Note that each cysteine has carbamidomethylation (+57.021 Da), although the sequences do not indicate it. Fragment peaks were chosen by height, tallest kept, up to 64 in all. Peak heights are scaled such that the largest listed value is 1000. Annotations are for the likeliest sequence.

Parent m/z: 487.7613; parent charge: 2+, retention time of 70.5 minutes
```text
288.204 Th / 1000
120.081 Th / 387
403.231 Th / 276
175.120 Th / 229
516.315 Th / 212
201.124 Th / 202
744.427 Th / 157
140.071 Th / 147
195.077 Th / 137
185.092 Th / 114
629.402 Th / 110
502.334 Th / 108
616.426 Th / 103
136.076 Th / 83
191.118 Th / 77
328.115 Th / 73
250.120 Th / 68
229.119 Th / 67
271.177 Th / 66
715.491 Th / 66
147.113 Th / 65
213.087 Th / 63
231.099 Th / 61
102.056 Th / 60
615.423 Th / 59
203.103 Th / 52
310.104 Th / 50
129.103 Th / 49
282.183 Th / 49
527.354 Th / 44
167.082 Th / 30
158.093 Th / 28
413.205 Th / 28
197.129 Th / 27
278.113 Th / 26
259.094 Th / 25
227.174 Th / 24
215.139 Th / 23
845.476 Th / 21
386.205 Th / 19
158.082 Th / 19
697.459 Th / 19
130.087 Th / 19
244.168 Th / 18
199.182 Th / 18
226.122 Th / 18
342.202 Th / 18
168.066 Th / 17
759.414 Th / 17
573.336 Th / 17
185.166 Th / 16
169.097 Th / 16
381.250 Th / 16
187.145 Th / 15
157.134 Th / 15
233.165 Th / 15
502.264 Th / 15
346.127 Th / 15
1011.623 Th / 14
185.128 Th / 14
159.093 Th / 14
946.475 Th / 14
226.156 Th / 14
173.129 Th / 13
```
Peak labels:
175.120  y1 +R
288.204  y2 +I
403.231  y3 +D
516.315  y4 +L
629.402  y5 +L
744.427  y6 +D
845.476  y7 +T
231.099  b2 +ET
346.127  b3 +D
158.093  y1-NH3
271.177  y2-NH3
386.205  y3-NH3
213.087  b2-H2O
328.115  b3-H2O
102.056  a1
203.103  a2
199.182  internal LL-CO
201.124  internal DL-CO
227.174  internal LL
229.119  internal DL
342.202  internal DLL
Assignment: ETDLLDIR
Confidence: 99%
Modifications: none | Calculated monoisotopic mass: 973.5080 Da | Mass error: +0.0 ppm | Explained intensity: 57% | From protein: Annexin A11 (ANXA11, P50995) | Protein's organism: Homo sapiens | Order not shown by the fragments: none

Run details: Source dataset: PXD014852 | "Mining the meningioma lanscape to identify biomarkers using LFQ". Taxon: Homo sapiens. The sample: material: brain tumor tissue; clinical group: meningioma. Proteins were subjected to digestion with trypsin. The peptide ions were fragmented by HCD; the mass spectrometer was Q Exactive.